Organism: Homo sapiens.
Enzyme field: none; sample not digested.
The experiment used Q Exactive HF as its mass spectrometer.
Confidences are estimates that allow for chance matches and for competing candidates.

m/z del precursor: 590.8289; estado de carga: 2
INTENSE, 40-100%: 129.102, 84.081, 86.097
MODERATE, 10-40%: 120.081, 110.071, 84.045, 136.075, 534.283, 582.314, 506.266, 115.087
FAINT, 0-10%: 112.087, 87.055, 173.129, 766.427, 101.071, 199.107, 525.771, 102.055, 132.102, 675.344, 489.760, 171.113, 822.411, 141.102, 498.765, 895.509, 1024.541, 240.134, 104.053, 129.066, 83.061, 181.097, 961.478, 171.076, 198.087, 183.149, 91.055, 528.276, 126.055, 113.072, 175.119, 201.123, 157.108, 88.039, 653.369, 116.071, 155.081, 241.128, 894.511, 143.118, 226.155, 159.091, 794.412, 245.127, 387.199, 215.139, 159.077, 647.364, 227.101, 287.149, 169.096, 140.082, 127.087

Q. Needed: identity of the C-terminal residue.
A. Leucine or isoleucine [L/I].

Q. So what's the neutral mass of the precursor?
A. The neutral mass is 1179.643 Da, from (m/z − 1.00728) × 2.

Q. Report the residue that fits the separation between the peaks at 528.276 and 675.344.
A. The gap amounts to 147.068; the matching residue is phenylalanine (F) at residue mass 147.068.

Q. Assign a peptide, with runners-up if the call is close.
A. REELFFRAL
Match probability: 99%
Runners-up: none

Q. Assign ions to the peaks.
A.
  132.102 y1
  653.369 y5
  895.509 y7
  1024.541 y8
  528.276 b4
  675.344 b5
  822.411 b6
  489.760 b7++
  961.478 b7-NH3
  387.199 a3
  794.412 a6
  582.314 precursor-NH3++
  84.045 immonium E-H2O
  86.097 immonium L/I
  102.055 immonium E
  112.087 immonium R-NH3
  120.081 immonium F

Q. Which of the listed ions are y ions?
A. y1, y5, y7 and y8.

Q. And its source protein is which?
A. Phospholipid-transporting ATPase IH (ATP11A, P98196), residues 467 to 475.

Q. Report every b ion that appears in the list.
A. b4, b5, b6 and b7.

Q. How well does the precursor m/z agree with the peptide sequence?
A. The m/z calculates to 590.8273, so the error is +2.7 ppm.